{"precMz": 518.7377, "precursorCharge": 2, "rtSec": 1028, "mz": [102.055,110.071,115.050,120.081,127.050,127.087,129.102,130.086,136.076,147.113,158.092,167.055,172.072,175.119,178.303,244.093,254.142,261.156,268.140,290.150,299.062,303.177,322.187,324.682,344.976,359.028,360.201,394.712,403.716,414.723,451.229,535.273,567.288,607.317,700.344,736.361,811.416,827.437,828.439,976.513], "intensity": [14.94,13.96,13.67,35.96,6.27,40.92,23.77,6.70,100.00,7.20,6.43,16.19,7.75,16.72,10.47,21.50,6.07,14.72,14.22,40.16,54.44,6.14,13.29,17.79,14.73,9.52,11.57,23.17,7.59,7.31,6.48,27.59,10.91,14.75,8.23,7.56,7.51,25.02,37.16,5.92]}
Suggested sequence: GNEEGVEFR, 90%
Precursor error: -1.2 ppm
Matched intensity: 17%
Bonds covered: 6 of 8
Residues the ladder does not order: G1-N2, G5-V6
Fragment assignments:
102.055	imm E
120.081	imm F
158.092	y1-NH3
172.072	b2
175.119	y1
322.187	y2
451.229	y3
607.317	y5
736.361	y6

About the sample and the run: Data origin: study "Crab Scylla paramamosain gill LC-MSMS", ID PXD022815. The origin of the sample is Scylla paramamosain. The digestion used trypsin. Fragment spectra were generated by HCD and measured on Orbitrap Fusion Lumos.